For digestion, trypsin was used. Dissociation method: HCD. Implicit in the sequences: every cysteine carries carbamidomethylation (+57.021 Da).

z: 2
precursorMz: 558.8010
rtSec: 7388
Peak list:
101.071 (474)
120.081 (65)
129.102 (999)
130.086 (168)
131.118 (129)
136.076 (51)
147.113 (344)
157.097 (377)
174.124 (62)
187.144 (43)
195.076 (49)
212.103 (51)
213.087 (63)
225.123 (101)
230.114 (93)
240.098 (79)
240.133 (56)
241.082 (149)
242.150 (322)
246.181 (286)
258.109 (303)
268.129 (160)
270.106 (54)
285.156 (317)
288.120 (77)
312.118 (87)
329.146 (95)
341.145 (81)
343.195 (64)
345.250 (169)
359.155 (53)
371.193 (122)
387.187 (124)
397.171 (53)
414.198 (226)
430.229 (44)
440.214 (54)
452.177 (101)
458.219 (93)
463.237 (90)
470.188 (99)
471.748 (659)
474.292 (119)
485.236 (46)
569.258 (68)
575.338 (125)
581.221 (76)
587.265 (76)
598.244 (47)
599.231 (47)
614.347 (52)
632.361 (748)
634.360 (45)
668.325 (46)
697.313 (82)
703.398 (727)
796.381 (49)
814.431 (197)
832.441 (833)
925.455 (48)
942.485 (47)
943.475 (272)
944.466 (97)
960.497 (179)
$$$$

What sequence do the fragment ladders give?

With m/z 558.8010 and charge 2+, the precursor has a neutral mass of 1115.587 Da.

From a start of water plus a proton (19.018), the y ions read from the C-terminal end:
y1 147.113: +128.095 = K
y2 246.181: +99.068 = V
y3 345.250: +99.069 = V
y4 474.292: +129.042 = E
y5 575.338: +101.046 = T
y6 632.361: +57.023 = G
y7 703.398: +71.037 = A
y8 832.441: +129.043 = E
y9 960.497: +128.056 = Q
MH+ - last y ion: 156.10 = perhaps R, or G + V (order unknown)

With a proton (1.007) as the starting point, the b ladder from the N-terminus reads:
b(n) 157.097: +156.090 = perhaps R, or G + V (order unknown)
b(n) 285.156: +128.059 = Q
b(n) 414.198: +129.042 = E
b(n) 485.236: +71.038 = A

Reading, N- to C-terminus: <156.090>QEAGTEVVK (unresolved stretches are given as masses).

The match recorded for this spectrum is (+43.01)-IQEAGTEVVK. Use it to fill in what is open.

156.090: (+43.01)-I, 156.090 by calculation
The whole peptide comes to 1115.582 Da, against 1115.587 measured.

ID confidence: very strong, 99%
Peaks accounted for:
y1	147.11
y2	246.18
y3	345.25
y4	474.29
y5	575.34
y6	632.36
y7	703.40
y8	832.44
y9	960.50
b1	157.10
b2	285.16
b3	414.20
b4	485.24
y1-NH3	130.09
y6-H2O	614.35
y7-H2O++	343.20
y8-H2O	814.43
y9-H2O	942.49
y9-NH3	943.48
y9-H2O++	471.75
b2-NH3	268.13
b3-NH3	397.17
a1	129.10
int. AGT-H2O	212.10
int. AGT	230.11
int. QE-H2O	240.10
int. QE	258.11
int. GTE-H2O	270.11
int. GTE	288.12
int. QEA	329.15
int. EAGT	359.16
int. GTEV	387.19
Imm-Q	101.07